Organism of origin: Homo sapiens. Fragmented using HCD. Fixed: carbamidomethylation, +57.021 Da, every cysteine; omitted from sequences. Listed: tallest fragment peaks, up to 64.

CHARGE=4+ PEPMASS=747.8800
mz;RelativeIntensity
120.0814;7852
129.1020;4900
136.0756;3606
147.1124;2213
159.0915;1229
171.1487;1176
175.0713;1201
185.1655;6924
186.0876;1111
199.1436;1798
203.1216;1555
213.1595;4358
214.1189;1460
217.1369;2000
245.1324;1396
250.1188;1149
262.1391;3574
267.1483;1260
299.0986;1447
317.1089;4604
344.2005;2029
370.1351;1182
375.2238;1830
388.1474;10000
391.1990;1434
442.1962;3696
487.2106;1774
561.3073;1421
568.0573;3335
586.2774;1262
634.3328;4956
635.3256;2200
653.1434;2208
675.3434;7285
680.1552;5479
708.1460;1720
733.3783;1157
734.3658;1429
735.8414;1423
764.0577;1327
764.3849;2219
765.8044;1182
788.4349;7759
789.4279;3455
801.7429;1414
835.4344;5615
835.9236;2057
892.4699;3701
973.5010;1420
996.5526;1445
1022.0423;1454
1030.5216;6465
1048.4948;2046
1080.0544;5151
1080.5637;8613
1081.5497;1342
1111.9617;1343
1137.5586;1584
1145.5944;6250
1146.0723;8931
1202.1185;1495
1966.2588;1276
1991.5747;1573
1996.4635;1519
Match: DSNAVVIMVNYIFFKAKWETSFNHK
P(correct): 90%
Molecular formula: C140H206N34O37S; Theoretical neutral mass: 2987.5004 Da; Precursor mass error: -3.2 ppm; Explained intensity: 45%; Cleavages seen: 11 of 24; Protein: Plasma serine protease inhibitor (SERPINA5, P05154); Residues: 192-216; Observed mass: 2987.491 Da
Explained peaks: 388.1474 (b(4)); 1080.5637 (y(17)(2+) M+1); 120.0814 (immonium F); 1030.5216 (y(16)(2+)); 1145.5944 (y(18)(2+)); 835.4344 (y(13)(2+)); 1080.0544 (y(17)(2+)); 129.1020 (y(1)-H2O); 317.1089 (b(3)); 136.0756 (immonium Y); 147.1124 (y(1)); 1048.4948 (y(8)); 344.2005 (int. VIM); 487.2106 (b(5)); 1202.1185 (y(19)(2+)); 299.0986 (b(3)-H2O); 391.1990 (int. NYI); 973.5010 (y(15)(2+)); 801.7429 (y(19)(3+)); 764.0577 (y(18)(3+)); 586.2774 (b(6)); 267.1483 (y(2)-NH3); 159.0915 (immonium W); 175.0713 (a(2)); 370.1351 (b(4)-H2O)